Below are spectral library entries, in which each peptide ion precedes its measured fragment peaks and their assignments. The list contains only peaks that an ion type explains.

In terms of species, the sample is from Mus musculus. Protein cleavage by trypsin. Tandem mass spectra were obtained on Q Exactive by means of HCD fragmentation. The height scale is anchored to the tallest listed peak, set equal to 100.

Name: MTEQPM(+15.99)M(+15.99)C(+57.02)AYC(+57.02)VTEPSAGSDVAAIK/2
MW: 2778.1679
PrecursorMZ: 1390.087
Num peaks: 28
240.100 3 internal-EQ-18
258.109 4 internal-EQ
260.197 3 y2
331.235 8 y3
344.127 7 b3-18
359.156 3 internal-TEQ
362.140 4 b3
402.273 9 y4
490.198 9 b4
501.340 13 y5
616.374 3 y6
760.422 8 y8
831.457 7 y9
918.481 4 y10
997.534 3 y11-18
1015.545 100 y11
1126.583 7 y12-18
1144.587 20 y12
1145.481 17 y21(2+)
1201.010 3 y22-17(2+)
1245.642 35 y13
1257.432 2 b10-18
1275.437 10 b10
1344.708 16 y14
1534.546 4 b12
1746.604 3 b14-18
1747.589 4 b14-17
1764.620 7 b14
Confidence: 99%

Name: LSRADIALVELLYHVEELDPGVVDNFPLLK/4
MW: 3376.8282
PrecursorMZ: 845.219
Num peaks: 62
237.135 1 internal-HV
254.150 9 internal-PGV
260.197 6 y2
270.109 5 internal-DPG
301.128 1 internal-YH
324.229 3 internal-PLL
329.147 2 internal-VDN
340.152 1 internal-VEE-18
353.218 3 internal-PGVV
358.160 1 internal-VEE
369.177 2 internal-DPGV
373.282 1 y3
377.146 1 internal-DNF
400.201 1 internal-YHV
420.752 1 b8(2+)
468.246 6 internal-PGVVD
470.336 25 y4
473.274 3 y8(2+)
476.217 1 internal-VDNF
495.220 1 internal-HVEE
529.241 1 internal-YHVE
534.807 5 b10(2+)
543.289 6 b5
582.286 1 internal-PGVVDN
591.348 5 b11(2+)
599.846 36 y11(2+)
617.403 6 y5
647.890 2 b12(2+)
656.371 2 b6
657.366 2 y12(2+)
727.411 7 b7
731.447 17 y6
797.952 12 b14(2+)
829.447 2 y7-17
840.496 11 b8
840.956 1 precursor-17(4+)
841.213 2 precursor-17(4+) isotope
903.002 1 b16-18(2+)
912.008 16 b16(2+)
927.532 1 y8-18
928.522 2 y8-17
939.567 7 b9
945.542 55 y8
976.530 33 b17(2+)
1033.073 20 b18(2+)
1044.611 7 y9
1068.607 10 b10
1081.581 8 b19-18(2+)
1090.586 100 b19(2+)
1101.633 12 y10
1139.112 1 b20(2+)
1158.619 2 b21-18(2+)
1167.624 32 b21(2+)
1181.689 7 b11
1198.685 16 y11
1217.162 9 b22(2+)
1294.777 9 b12
1313.721 2 y12
1429.837 1 a13
1454.763 2 b26(2+)
1457.839 13 b13
1594.891 2 b14
Confidence: 99%

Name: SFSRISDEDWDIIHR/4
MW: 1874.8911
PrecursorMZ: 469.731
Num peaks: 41
156.593 4 y2(2+)
159.092 63 immonium W
173.129 5 internal-IS-28
175.119 35 y1
183.113 2 internal-IS-18
199.181 8 internal-II-28
201.123 11 internal-IS
203.067 2 internal-SD
207.113 100 a2
213.136 4 y3(2+)
227.177 2 internal-II
229.119 4 internal-DI
235.107 8 b2
244.141 4 internal-SR
245.078 4 internal-DE
251.152 3 internal-IH
269.678 6 y4(2+)
274.120 4 internal-DW-28
295.151 4 y2-17
302.115 6 internal-DW
312.178 31 y2
327.191 3 y5(2+)
360.104 2 internal-DED
411.717 11 y6-17(2+)
420.232 9 y6(2+)
425.263 55 y3
444.256 4 internal-SRIS
477.745 4 y7(2+)
478.245 20 b4
538.348 34 y4
547.939 7 y13(3+)
591.321 4 b5
636.352 2 y5-17
653.374 52 y5
678.357 4 b6
774.360 7 b13-17(2+)
775.374 4 b7-18
793.393 3 b7
839.455 9 y6
954.481 4 y7
1037.464 6 b9
Confidence: 99%

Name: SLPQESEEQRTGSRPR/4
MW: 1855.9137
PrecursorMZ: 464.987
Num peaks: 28
157.109 3 y1-18
173.129 83 a2
175.119 3 y1
201.124 11 b2
272.172 3 y2
319.851 14 y8(3+)
355.163 4 internal-PQE
362.865 4 y9(3+)
406.730 2 y7-17(2+)
414.957 100 y14(4+)
415.208 76 y14(4+) isotope
434.890 12 y11(3+)
470.760 6 y8-17(2+)
477.904 34 y12(3+)
479.272 10 y8(2+)
520.590 18 y13(3+)
535.278 4 y9-17(2+)
543.795 5 y9(2+)
552.941 80 y14(3+)
599.802 2 y10-17(2+)
608.317 2 y10(2+)
651.831 16 y11(2+)
707.347 7 y12-18(2+)
707.843 10 y12-17(2+)
716.352 28 y12(2+)
771.376 5 y13-18(2+)
771.872 13 y13-17(2+)
780.382 21 y13(2+)
Confidence: 99%

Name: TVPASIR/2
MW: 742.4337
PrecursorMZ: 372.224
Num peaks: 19
70.066 36 immonium P
72.082 8 immonium V
74.061 4 a1
86.097 10 immonium L/I
141.103 9 internal-PA-28
158.093 1 y1-17
169.098 7 internal-PA
173.129 94 a2
175.119 7 y1
201.124 19 b2
256.131 2 internal-PAS
263.162 4 y5-18(2+)
270.193 3 y2-18
272.167 100 y5(2+)
288.204 1 y2
375.236 14 y3
446.273 15 y4
526.305 1 y5-17
543.327 27 y5
Confidence: 99%

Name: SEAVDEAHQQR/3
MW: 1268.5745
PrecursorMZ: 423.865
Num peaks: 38
88.040 13 immonium D
101.072 13 immonium Q
102.056 12 immonium E
110.072 23 immonium H
112.088 7 immonium R-17
143.118 48 internal-AV-28
171.113 18 internal-AV
173.093 7 internal-EA-28
175.119 40 y1
183.076 6 internal-EA-18
189.088 100 a2
201.087 3 internal-EA
215.103 3 internal-VD
217.083 57 b2
245.077 9 internal-DE
270.109 3 b3-18
284.651 13 y4(2+)
286.141 8 internal-AVD
288.119 9 b3
303.179 11 y2
316.115 2 internal-DEA
320.170 13 y5(2+)
344.149 2 internal-VDE
375.686 13 y6-18(2+)
384.692 11 y6(2+)
431.234 22 y3
433.693 5 y7-17(2+)
442.205 48 y7(2+)
491.740 35 y8(2+)
518.254 3 y9-18(2+)
518.743 2 y9-17(2+)
527.258 59 y9(2+)
568.296 33 y4
582.777 7 y10-18(2+)
639.334 25 y5
768.375 16 y6
866.384 2 y7-17
883.404 37 y7
Confidence: 99%